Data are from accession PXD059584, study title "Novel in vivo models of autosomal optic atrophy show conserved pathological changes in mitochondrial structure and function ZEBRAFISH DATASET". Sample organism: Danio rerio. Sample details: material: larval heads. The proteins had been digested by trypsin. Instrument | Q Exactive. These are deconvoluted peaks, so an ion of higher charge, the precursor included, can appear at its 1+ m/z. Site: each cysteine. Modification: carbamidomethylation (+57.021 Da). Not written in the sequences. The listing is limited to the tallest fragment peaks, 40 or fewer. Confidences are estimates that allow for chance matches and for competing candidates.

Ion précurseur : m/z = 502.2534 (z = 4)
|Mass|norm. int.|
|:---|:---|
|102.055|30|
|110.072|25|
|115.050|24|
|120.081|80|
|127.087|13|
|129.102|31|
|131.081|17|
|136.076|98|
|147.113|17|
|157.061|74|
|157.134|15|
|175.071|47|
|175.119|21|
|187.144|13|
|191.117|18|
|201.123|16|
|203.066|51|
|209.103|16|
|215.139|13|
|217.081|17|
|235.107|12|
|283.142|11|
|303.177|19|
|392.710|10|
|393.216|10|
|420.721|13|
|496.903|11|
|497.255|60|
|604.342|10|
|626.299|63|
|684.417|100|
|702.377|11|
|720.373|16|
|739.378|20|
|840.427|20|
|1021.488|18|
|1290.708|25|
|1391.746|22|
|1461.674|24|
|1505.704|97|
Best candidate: SDSEIAHIALETLEGHQR (90%)
PTMs: none
Elemental formula: C84H136N26O31
Calculated monoisotopic mass: 2004.9865 Da
Error: -1.0 ppm
Matched intensity: 31%
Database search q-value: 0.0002
Source protein: Flotillin (flot1a, Q7ZZ76)
Location: 92-109
Taxon: Danio rerio
Neutral mass: 2004.984 Da
Order taken from the database: S1-D2, S3-A6, H7-E11, G15-H16
Explained peaks:
175.119,y1
303.177,y2
497.255,y4
626.299,y5
739.378,y6
840.427,y7
420.721,y7^2
702.377,y12^2
203.066,b2
175.071,a2
102.055,imm. E
110.072,imm. H